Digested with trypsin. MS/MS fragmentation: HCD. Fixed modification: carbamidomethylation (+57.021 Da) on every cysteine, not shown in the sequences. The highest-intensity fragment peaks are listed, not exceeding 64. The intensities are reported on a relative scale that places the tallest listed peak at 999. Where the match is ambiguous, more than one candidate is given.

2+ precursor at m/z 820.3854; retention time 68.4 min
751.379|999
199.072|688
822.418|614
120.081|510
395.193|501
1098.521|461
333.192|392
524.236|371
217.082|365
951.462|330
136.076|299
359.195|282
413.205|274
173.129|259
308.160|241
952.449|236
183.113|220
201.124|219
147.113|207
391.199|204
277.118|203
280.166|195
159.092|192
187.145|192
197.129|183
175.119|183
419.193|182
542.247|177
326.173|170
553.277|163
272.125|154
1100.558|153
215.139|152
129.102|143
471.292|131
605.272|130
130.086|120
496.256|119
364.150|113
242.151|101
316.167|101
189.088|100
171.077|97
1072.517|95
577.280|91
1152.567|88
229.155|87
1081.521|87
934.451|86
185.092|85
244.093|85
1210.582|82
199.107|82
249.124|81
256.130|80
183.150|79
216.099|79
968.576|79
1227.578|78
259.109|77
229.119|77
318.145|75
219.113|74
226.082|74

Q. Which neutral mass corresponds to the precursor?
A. It is 1638.756 Da, since (m/z − 1.00728) × 2 gives that value.

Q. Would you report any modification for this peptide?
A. Yes, the following: cyclisation to pyroglutamate on the N-terminus.

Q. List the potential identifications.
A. (-17.03)-QTLSEFEAPTGYWK
P(correct): 99%

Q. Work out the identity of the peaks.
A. 751.379 y6, 199.072 int SE-H2O, 822.418 y7, 120.081 immonium F, 395.193 b4-H2O, 1098.521 y9, 333.192 y2, 524.236 b5-H2O, 217.082 int SE, 951.462 y8, 136.076 immonium Y, 413.205 b4, 173.129 int LS-CO, 308.160 b3-H2O, 183.113 int LS-H2O, 201.124 int LS, 147.113 y1, 277.118 int EF, 159.092 immonium W, 187.145 int TL-CO, 197.129 int TL-H2O, 419.193 int PTGY, 542.247 b5, 326.173 b3, 553.277 y4, 215.139 int TL, 129.102 y1-H2O, 605.272 int PTGYW, 130.086 y1-NH3, 496.256 y3, 364.150 int SEF, 316.167 y2-NH3, 189.088 int SE-CO, 185.092 a2, 199.107 int PT, 249.124 int EF-CO, 256.130 int PTG, 1227.578 y10, 259.109 int EF-H2O

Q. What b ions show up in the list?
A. b3, b4 and b5.

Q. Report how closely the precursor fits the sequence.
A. The calculated m/z is 820.3856, so the error is -0.2 ppm.